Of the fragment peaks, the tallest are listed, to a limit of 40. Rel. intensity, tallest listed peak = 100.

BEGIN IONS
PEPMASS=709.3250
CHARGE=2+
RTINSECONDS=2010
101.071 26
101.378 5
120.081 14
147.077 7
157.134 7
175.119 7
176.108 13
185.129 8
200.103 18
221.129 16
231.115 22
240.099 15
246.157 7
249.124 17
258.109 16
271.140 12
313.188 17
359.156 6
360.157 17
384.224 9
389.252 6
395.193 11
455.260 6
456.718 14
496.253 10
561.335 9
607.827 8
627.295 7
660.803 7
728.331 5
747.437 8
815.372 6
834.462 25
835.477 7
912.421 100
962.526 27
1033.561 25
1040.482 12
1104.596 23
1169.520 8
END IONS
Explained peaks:
175.119 y1
246.157 y2
496.253 y4
627.295 y5
728.331 y6
815.372 y7
912.421 y8
456.718 y8(2+)
1040.482 y9
1169.520 y10
249.124 b2
231.115 b2-H2O
360.157 b3-H2O
221.129 a2
240.099 internal-EQ-H2O
258.109 internal-EQ
359.156 internal-TEQ
101.071 Imm-Q
120.081 Imm-F
Best match: FTEQPSTMSYAR, confident, 99%
PTMs: none; Elemental formula: C61H92N16O21S; Matched intensity: 56%; From protein: Mitochondrial 2-oxodicarboxylate carrier (SLC25A21, A0JN87); Taxon: Bos taurus

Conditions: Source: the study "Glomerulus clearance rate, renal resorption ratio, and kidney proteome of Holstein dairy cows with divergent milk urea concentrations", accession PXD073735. Organism of origin: Bos taurus. Sample details: strain: German Holstein; material: kidney cortex and medulla; medium: total mixed ration, 15% crude protein. Digest: trypsin. Note that the instrument was Q Exactive HF.